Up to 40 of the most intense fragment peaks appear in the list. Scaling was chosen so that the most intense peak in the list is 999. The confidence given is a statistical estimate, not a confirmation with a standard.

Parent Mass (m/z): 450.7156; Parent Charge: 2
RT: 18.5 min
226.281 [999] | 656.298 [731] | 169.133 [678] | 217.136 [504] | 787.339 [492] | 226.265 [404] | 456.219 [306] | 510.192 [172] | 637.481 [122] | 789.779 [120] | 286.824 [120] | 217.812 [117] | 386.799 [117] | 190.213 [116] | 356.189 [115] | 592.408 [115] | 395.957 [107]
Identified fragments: 456.22: y4, 656.30: y6 +AE, 787.34: y7 +M, 217.14: a2
ID: LMAEHGDK (confidence 90%)
Formula: C37H61N11O13S
Theoretical neutral mass: 899.4171 Da
Intensity explained: 38%
Bonds covered: 3 of 7
Protein's organism: Chlamydomonas reinhardtii

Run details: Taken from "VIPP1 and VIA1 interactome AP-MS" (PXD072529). The study's record names Synechocystis sp. PCC 6803 and Chlamydomonas reinhardtii. Digitonin lysis, anti-VIPP1 (Protein A Dynabeads) or anti-FLAG M2 immunoprecipitation, SDS-PAGE, in-gel reduction, alkylation and trypsin digestion; nano-LC C18 with Orbitrap Exploris 480 FAIMS DDA or Orbitrap Astral DIA. Experimental condition: extract: co-immunoprecipitation eluate, in-gel trypsin digest. For digestion, trypsin was used. Frag. method: HCD.